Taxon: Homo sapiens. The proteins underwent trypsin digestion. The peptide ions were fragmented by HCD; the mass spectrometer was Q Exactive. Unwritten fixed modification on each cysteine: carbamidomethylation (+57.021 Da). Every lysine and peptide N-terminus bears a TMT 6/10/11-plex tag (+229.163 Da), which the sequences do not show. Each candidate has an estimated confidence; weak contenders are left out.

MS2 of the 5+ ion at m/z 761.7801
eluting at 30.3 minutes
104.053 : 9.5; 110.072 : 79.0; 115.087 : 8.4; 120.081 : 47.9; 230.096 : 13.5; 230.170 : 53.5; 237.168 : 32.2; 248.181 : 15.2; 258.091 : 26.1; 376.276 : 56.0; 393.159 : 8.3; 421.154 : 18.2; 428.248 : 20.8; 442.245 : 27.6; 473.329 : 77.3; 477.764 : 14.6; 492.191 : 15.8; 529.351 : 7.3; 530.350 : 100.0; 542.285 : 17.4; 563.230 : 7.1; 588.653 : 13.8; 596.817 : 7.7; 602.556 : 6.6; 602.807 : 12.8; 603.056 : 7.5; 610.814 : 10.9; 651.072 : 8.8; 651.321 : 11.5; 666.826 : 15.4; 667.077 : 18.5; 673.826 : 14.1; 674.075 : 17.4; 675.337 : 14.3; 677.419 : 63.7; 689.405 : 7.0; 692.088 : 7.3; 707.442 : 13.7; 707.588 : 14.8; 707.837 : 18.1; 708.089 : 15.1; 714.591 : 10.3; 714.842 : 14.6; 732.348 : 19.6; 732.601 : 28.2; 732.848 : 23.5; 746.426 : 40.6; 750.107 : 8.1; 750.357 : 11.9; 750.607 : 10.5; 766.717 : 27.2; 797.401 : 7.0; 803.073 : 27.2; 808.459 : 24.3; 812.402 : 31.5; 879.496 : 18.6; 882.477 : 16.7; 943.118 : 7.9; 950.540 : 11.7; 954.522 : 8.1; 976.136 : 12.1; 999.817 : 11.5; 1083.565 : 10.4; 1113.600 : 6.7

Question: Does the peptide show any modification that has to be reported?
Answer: No, none to report.

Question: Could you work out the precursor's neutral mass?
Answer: 3803.864 Da, calculated as (m/z − 1.00728) × 5.

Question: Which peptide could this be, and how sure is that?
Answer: TLTSGGHAEHEGKPYCNHPCYAAMFGPK, confident

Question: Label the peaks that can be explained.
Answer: y3 at 530.35 | imm. H at 110.07 | y2 at 473.33 | y4 at 677.42 | y1 at 376.28 | whole tag at 230.17 | imm. F at 120.08 | b6 at 746.43 | y2++ at 237.17 | b18+++ at 812.40 | b7++ at 442.25 | b17+++ at 766.72 | int(PC) at 258.09 | y5 at 808.46 | y6 at 879.50 | int(PYC) at 421.15 | b9++ at 542.29 | b13++ at 882.48 | int(PCYA) at 492.19 | b8++ at 477.76 | b11++ at 675.34 | b13+++ at 588.65 | int(PC-CO) at 230.10 | b22+++ at 976.14 | y7 at 950.54 | b23+++ at 999.82 | b10++ at 610.81 | b9 at 1083.57 | imm. M at 104.05 | b8 at 954.52 | int(PCYAA) at 563.23 | b5 at 689.41 | y8 at 1113.60

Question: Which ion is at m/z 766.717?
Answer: m/z 766.717 corresponds to b17+++, i.e. the first 17 residues (TLTSGGHAEHEGKPYCN), charge 3+.

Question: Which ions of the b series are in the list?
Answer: b5, b6, b7, b8, b9, b10, b11, b13, b17, b18, b22 and b23.